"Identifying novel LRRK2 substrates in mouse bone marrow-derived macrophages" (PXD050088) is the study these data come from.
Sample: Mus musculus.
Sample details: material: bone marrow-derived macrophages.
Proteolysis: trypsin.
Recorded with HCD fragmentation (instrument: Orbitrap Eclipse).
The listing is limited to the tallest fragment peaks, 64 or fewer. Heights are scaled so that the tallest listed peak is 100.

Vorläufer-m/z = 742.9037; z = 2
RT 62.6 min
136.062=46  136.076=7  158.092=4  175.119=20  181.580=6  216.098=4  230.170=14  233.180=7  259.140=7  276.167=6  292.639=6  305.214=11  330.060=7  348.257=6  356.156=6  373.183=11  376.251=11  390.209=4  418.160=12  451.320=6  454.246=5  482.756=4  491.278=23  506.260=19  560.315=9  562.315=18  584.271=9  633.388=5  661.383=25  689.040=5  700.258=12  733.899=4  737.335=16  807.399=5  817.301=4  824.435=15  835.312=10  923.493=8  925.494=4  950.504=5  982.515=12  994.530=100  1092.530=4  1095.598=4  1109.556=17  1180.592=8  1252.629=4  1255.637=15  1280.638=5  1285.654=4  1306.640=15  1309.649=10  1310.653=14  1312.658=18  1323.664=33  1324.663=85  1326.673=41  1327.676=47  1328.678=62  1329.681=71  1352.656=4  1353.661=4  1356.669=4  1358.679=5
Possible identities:
  (tmtpro)-ADAVYTGLNTR | high
Molecular formula: C58[13C]7H106N16[15N]2O21; Theoretical neutral mass: 1483.7955 Da; Error: -1.8 ppm; Intensity explained: 33%; Bonds covered: 9 of 10; Order not shown by the fragments: Y5-T6
Peak identities:
y1 175.119
y2 276.167
y3 390.209
y5 560.315
y8 923.493
y9 994.530
y10 1109.556
b1 376.251
b2 491.278
b3 562.315
b4 661.383
b6 925.494
b7 982.515
b8 1095.598
y1-NH3 158.092
y2-NH3 259.140
y3-NH3 373.183
y7-NH3 807.399
y10-NH3 1092.530
a1 348.257
a4 633.388
precursor-H2O 2+ 733.899
immonium Y 136.076
intact tag 305.214